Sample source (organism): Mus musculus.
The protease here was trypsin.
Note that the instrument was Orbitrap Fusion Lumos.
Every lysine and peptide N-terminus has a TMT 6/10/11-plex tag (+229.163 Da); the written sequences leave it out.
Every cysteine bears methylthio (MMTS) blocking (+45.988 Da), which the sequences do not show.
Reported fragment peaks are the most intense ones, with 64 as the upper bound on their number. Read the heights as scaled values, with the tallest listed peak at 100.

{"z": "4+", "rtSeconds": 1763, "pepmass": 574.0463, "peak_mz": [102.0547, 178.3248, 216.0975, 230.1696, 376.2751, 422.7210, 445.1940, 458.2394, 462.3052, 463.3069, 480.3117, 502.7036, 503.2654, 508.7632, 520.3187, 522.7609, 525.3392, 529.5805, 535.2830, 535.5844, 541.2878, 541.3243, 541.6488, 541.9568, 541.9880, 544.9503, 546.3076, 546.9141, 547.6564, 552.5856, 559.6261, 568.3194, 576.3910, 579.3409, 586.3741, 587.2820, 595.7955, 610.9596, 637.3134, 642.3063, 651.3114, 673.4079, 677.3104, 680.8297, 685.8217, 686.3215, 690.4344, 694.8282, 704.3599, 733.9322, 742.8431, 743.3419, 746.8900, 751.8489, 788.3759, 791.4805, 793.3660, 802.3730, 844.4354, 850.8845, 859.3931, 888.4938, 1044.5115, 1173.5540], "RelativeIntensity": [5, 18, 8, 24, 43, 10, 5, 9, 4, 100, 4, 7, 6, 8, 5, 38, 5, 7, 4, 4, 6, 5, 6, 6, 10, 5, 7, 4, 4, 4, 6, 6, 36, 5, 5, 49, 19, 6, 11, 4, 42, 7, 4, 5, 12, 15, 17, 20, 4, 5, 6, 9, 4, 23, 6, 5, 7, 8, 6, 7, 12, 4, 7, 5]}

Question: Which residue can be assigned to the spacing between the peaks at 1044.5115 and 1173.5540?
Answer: The match is glutamate (E): gap 129.0425, residue mass 129.0426.

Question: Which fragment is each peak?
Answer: E immonium = 102.0547, int(QS) = 216.0975, intact tag = 230.1696, y1 = 376.2751, b5++ = 422.7210, b6++ = 458.2394, y2 = 463.3069, b7++ = 522.7609, y3 = 576.3910, b8++ = 587.2820, b9-H2O++ = 642.3063, b9++ = 651.3114, y4-NH3 = 673.4079, b10-H2O++ = 685.8217, b10-H2O++ iso1 = 686.3215, y4 = 690.4344, b10++ = 694.8282, b11-H2O++ = 742.8431, b11-NH3++ = 743.3419, b11++ = 751.8489, y5 = 791.4805, b12-H2O++ = 793.3660, b12++ = 802.3730, b5 = 844.4354, b13-NH3++ = 850.8845, b13++ = 859.3931, y6-NH3 = 888.4938, b7 = 1044.5115, b8 = 1173.5540

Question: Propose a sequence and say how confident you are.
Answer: RQ(deam)AEEAEEQSNTNLSK
Assignment confidence: probable

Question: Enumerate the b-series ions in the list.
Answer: b5, b6, b7, b8, b9, b10, b11, b12 and b13.

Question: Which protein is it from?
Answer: Myosin-2 (Myh2, G3UW82), residues 1887 to 1902.

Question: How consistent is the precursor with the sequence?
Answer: Expected m/z 574.0473; deviation -1.7 ppm.

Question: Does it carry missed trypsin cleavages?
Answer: The enzyme failed to cut after R1, giving a count of 1.